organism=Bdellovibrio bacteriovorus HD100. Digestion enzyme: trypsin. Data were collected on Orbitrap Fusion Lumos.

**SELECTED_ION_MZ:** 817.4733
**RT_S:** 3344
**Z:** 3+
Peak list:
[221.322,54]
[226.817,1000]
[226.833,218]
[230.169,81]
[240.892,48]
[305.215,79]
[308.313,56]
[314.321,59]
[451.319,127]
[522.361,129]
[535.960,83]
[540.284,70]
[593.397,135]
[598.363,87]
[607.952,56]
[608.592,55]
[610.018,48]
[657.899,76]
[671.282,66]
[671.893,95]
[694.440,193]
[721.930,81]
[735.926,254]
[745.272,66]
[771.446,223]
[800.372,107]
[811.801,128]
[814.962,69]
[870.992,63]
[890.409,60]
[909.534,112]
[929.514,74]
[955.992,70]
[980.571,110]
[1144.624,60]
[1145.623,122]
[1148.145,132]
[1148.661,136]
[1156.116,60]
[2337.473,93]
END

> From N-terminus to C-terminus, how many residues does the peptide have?
Residues: 14.

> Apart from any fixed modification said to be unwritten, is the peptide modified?
Yes. What should be reported: a TMTpro tag on the N-terminus, a TMTpro tag on K2 and a TMTpro tag on K14.

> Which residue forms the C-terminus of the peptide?
It is lysine (K).

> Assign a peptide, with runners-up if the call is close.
{"[+304.2071]-EK[+304.2071]ISEFQASQTAAK[+304.2071]": 0.99}

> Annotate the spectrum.
ion	m/z
intact tag	305.215
y1	451.319
y2	522.361
y3	593.397
b5 2+	598.363
b6 2+	671.893
y4	694.440
b7 2+	735.926
b8 2+	771.446
prec-NH3 3+	811.801
b9 2+	814.962
y6	909.534
b11 2+	929.514
y7	980.571